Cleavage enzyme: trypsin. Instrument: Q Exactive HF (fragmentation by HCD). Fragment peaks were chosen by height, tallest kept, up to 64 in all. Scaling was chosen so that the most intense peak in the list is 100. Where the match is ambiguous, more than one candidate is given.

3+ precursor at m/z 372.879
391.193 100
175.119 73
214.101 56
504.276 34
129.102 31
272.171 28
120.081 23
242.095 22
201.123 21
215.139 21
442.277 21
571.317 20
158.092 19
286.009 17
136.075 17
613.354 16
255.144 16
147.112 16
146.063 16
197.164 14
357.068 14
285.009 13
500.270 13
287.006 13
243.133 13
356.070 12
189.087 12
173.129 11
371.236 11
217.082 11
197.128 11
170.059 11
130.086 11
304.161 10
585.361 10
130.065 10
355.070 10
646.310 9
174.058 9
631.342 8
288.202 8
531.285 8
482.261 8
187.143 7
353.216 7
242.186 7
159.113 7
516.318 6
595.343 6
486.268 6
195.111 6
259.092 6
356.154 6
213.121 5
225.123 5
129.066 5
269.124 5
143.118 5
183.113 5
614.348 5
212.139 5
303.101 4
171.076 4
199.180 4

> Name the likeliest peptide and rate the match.
- KLEELLSER (confident)

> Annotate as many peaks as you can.
y1-NH3: 158.092
y1: 175.119
b2: 242.186
y2: 304.161
b3-H2O: 353.216
y3: 391.193
b4-H2O: 482.261
y4-H2O: 486.268
b4: 500.270
y4: 504.276
a5: 585.361
b5-H2O: 595.343
b5: 613.354

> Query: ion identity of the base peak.
mz=391.193; ion=y3; description=the last 3 residues (SER), charge 1+